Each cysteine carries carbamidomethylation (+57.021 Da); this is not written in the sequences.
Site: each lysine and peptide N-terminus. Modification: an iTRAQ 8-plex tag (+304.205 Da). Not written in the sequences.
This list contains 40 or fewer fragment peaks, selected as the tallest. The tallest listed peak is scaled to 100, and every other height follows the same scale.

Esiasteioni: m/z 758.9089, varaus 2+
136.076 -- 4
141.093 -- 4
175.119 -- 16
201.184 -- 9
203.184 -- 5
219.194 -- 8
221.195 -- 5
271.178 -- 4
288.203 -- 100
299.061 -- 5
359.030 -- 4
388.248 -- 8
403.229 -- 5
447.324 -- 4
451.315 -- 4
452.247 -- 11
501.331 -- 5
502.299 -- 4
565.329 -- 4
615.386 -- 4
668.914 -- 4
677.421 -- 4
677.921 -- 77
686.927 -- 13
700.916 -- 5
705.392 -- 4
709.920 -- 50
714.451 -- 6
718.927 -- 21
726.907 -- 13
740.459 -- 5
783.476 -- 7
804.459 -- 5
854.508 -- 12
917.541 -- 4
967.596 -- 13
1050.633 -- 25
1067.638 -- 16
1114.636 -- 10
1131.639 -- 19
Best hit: M(+15.99)IAS(+79.97)VIVDLR, almost certain
Precursor error: -0.4 ppm
Intensity explained: 54%
Bonds covered: 8 of 9
Precursor neutral mass: 1515.803 Da
Order not fixed by the main ion series: A3-S4
Identified fragments:
136.076 -- 4 <?>
141.093 -- 4 <?>
175.119 -- 16 <y1>
201.184 -- 9 <?>
203.184 -- 5 <?>
219.194 -- 8 <?>
221.195 -- 5 <?>
271.178 -- 4 <y2-NH3>
288.203 -- 100 <y2>
299.061 -- 5 <?>
359.030 -- 4 <?>
388.248 -- 8 <?>
403.229 -- 5 <y3>
447.324 -- 4 <?>
451.315 -- 4 <?>
452.247 -- 11 <b1>
501.331 -- 5 <b2-CH4SO>
502.299 -- 4 <y4>
565.329 -- 4 <b2>
615.386 -- 4 <y5>
668.914 -- 4 <?>
677.421 -- 4 <?>
677.921 -- 77 <?>
686.927 -- 13 <?>
700.916 -- 5 <?>
705.392 -- 4 <b4-H3PO4>
709.920 -- 50 <parent-H3PO4^2+>
714.451 -- 6 <y6>
718.927 -- 21 <?>
726.907 -- 13 <parent-CH4SO^2+>
740.459 -- 5 <?>
783.476 -- 7 <y7-H3PO4>
804.459 -- 5 <b5-H3PO4>
854.508 -- 12 <y8-H3PO4>
917.541 -- 4 <b6-H3PO4>
967.596 -- 13 <y9-H3PO4>
1050.633 -- 25 <?>
1067.638 -- 16 <?>
1114.636 -- 10 <?>
1131.639 -- 19 <b8-H3PO4>

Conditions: Organism(s): Phaeodactylum tricornutum. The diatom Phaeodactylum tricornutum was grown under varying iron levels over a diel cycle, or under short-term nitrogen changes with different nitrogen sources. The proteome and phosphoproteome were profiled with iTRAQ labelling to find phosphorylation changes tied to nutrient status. Sample conditions: material: cells; fraction: fraction 1. The data come from LTQ Orbitrap Velos.